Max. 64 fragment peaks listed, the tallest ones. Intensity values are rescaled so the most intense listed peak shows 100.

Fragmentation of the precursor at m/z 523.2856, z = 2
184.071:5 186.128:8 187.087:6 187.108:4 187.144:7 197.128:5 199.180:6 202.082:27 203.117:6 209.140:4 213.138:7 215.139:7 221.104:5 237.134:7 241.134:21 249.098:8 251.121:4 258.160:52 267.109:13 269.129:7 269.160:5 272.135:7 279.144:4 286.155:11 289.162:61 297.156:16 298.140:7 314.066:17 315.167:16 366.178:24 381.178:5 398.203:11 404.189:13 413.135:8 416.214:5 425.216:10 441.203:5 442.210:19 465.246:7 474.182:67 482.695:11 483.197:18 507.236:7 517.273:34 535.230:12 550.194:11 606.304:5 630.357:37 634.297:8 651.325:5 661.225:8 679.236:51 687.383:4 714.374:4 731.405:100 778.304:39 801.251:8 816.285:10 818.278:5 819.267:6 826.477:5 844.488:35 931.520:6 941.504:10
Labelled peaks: 289.162 is y2, 404.189 is y3, 517.273 is y4, 630.357 is y5, 731.405 is y6, 844.488 is y7, 931.520 is y8, 202.082 is b2, 315.167 is b3, 416.214 is b4, 272.135 is y2-NH3, 714.374 is y6-NH3, 826.477 is y7-H2O, 184.071 is b2-H2O, 297.156 is b3-H2O, 298.140 is b3-NH3, 398.203 is b4-H2O, 187.144 is internal-LT-CO, 197.128 is internal-LT-H2O, 215.139 is internal-LT
Peptide call: NSLTIIDNR [99%]
Precursor mass error: +0.3 ppm
Explained intensity: 42%
Cleavages seen: 7 of 8
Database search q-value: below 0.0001
Protein match: Citrate synthase (gltA, Q8KBF3)
Protein positions: 8-16
Protein's organism: Chlorobaculum tepidum
Precursor neutral mass: 1044.557 Da

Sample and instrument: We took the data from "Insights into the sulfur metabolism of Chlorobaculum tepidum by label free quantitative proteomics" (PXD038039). Sample source (organism): Chlorobaculum tepidum TLS. Peptides were produced with trypsin as the protease. The fragments were produced by HCD.